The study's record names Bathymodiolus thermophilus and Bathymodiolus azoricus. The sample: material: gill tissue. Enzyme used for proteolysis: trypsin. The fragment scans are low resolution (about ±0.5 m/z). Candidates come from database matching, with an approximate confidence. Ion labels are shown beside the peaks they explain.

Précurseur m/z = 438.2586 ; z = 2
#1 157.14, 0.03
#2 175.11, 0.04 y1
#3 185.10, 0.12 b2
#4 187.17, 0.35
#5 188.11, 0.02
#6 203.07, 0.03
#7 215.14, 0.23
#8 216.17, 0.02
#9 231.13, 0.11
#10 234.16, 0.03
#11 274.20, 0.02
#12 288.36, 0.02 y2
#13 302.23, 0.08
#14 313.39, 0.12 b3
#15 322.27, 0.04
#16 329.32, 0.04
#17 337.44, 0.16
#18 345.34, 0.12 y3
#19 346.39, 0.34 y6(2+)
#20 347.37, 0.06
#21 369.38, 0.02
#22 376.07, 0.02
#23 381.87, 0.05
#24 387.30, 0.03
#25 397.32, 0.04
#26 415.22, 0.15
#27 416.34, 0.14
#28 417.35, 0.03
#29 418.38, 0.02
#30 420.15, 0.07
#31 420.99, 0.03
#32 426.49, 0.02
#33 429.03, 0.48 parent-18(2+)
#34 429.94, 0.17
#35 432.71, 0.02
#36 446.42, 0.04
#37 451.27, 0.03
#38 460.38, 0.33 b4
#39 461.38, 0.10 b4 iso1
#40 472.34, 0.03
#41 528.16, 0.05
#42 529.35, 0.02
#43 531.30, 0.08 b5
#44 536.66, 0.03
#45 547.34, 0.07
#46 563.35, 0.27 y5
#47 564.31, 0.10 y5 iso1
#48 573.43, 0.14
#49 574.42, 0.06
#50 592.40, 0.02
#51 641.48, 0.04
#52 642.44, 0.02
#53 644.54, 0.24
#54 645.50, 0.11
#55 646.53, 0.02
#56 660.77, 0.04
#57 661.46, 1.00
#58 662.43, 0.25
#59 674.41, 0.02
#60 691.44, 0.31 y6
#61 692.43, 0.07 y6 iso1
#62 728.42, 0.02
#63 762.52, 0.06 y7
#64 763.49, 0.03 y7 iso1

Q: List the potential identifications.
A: IAQFAGIR - 99%